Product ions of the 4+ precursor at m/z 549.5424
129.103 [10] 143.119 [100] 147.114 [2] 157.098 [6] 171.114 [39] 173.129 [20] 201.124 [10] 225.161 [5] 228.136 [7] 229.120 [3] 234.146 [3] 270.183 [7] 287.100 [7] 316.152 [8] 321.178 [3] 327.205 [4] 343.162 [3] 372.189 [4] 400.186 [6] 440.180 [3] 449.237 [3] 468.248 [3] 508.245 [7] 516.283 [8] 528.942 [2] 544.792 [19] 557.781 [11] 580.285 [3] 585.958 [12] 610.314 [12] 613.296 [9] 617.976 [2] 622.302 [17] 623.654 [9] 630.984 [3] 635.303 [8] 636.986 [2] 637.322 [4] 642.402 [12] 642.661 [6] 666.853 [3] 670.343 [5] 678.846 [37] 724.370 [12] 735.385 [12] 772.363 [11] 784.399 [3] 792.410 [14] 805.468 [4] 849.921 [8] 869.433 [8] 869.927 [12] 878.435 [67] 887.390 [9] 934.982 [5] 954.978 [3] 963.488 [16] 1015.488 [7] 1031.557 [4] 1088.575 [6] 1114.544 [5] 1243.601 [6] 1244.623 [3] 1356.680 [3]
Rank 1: GLVGLGDNLLEVKDHGEQSSK (high)
Calculated monoisotopic mass: 2194.1230 Da
Mass error: +8.0 ppm
Bond coverage: 18 of 20
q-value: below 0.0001
Protein: CRISPR system Cmr subunit Cmr4 (DEACI_0430, A0A8S0VYA5)
Neutral mass: 2194.140 Da
Ion assignments:
- y1-H2O, 129.103
- a2, 143.119
- y1, 147.114
- internal VG, 157.098
- b2, 171.114
- internal NL, 228.136
- internal EV, 229.120
- y2, 234.146
- b3, 270.183
- internal GDN, 287.100
- y3, 321.178
- b4, 327.205
- internal DNL, 343.162
- y10+++, 372.189
- internal LGDN, 400.186
- y4, 449.237
- y9++, 508.245
- y10++, 557.781
- y16+++, 585.958
- y11-H2O++, 613.296
- y11++, 622.302
- y17+++, 623.654
- y6, 635.303
- y18+++, 642.661
- y12++, 678.846
- y13++, 735.385
- y7, 772.363
- y14++, 792.410
- y15++, 849.921
- y16-H2O++, 869.433
- y16-NH3++, 869.927
- y16++, 878.435
- y8, 887.390
- y17++, 934.982
- y18-NH3++, 954.978
- y18++, 963.488
- y9, 1015.488
- y11, 1243.601
- y12, 1356.680
Likely interfering peptide: SLDLMGPEYPIKER/3 at m/z 549.95, with b2 201.124, b3 316.152, y5 642.402, y8 1031.557, y9 1088.575

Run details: Species of origin: Acididesulfobacillus acetoxydans. Experimental condition: strain: DSM 29876; material: cells; medium: anoxic basal medium with glycerol and yeast extract; time: mid-exponential phase; treatment: sulfate as electron acceptor (20 mM sulfate). Protease for the digest: trypsin. Fragment spectra were generated by HCD and measured on Orbitrap Exploris 480.